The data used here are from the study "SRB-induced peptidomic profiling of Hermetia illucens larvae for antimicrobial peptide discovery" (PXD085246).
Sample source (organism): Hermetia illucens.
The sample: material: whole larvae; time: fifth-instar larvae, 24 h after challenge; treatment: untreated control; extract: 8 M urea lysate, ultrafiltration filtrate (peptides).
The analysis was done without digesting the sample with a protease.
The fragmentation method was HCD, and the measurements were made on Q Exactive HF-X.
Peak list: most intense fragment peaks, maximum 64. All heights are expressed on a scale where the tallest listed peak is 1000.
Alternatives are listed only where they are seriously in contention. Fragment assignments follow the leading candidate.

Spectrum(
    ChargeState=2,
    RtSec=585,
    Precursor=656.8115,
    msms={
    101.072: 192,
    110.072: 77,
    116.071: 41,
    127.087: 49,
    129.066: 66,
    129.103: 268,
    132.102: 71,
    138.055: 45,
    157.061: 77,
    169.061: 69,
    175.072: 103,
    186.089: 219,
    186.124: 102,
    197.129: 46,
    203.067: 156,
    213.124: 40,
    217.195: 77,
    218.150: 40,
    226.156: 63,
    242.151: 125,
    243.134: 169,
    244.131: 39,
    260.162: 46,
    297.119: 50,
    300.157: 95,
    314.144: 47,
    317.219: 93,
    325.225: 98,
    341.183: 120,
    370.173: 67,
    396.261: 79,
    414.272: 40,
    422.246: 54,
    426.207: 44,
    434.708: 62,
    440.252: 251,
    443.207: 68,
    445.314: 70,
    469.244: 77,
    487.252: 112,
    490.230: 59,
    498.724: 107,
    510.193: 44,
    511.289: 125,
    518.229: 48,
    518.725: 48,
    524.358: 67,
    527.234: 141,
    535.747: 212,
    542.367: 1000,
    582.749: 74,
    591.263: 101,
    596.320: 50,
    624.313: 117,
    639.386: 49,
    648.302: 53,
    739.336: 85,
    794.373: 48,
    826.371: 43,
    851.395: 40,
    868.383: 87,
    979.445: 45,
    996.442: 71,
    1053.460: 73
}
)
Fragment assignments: 101.072 (Q immonium) | 110.072 (H immonium) | 132.102 (y1) | 175.072 (a2) | 203.067 (b2) | 242.151 (y2-H2O) | 243.134 (y2-NH3) | 260.162 (y2) | 300.157 (y3-NH3) | 314.144 (int. QGQ) | 370.173 (b7++) | 469.244 (b5-H2O) | 487.252 (b5) | 498.724 (b9++) | 510.193 (int. HDEQ) | 518.229 (b10-H2O++) | 518.725 (b10-NH3++) | 527.234 (b10++) | 582.749 (b11-NH3++) | 591.263 (b11++) | 596.320 (a6) | 624.313 (b6) | 648.302 (p-NH3++) | 739.336 (b7) | 826.371 (y7) | 868.383 (b8) | 996.442 (b9) | 1053.460 (b10)
Proposed peptide: SDGKVHDEQGQL
Estimated probability: 99%
Precursor error: +2.2 ppm; Bonds covered: 8 of 11; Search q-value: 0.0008; Taxon: Hermetia illucens; Precursor neutral mass: 1311.608 Da; Stretches of unproven order: S1-D2, G3-V5